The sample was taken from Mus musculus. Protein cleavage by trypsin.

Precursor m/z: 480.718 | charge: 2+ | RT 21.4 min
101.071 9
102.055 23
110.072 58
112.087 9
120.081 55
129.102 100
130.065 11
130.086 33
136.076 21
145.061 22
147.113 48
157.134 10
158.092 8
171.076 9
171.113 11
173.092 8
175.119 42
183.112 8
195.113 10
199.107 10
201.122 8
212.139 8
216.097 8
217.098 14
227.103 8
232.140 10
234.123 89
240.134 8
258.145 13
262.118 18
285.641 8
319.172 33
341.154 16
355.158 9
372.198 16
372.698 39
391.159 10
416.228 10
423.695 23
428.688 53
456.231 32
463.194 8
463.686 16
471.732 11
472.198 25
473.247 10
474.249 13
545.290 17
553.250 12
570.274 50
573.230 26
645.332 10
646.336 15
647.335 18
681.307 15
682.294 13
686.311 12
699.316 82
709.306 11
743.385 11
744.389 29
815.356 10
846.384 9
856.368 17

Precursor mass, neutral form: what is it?
959.421 Da, calculated as (m/z − 1.00728) × 2.

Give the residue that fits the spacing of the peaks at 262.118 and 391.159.
Gap of 129.041 observed, consistent with residue mass 129.043 for glutamate (E).

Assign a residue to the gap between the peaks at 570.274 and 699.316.
Between the peaks lies a gap of 129.042, matching glutamate (E), for which the residue mass is 129.043.

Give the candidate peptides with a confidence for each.
NFENHSGR (prob. 99%)

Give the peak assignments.
| m/z | ion |
|---|---|
| 234.12 | a2 |
| 699.32 | y6 |
| 110.07 | imm H |
| 120.08 | imm F |
| 570.27 | y5 |
| 175.12 | y1 |
| 319.17 | y3 |
| 456.23 | y4 |
| 102.06 | imm E |
| 423.70 | y7++ |
| 145.06 | int(SG) |
| 262.12 | b2 |
| 341.15 | y6-H2O++ |
| 681.31 | y6-H2O |
| 682.29 | y6-NH3 |
| 553.25 | y5-NH3 |
| 391.16 | b3 |
| 232.14 | y2 |
| 112.09 | imm R-NH3 |
| 846.38 | y7 |
| 285.64 | y5++ |
| 158.09 | y1-NH3 |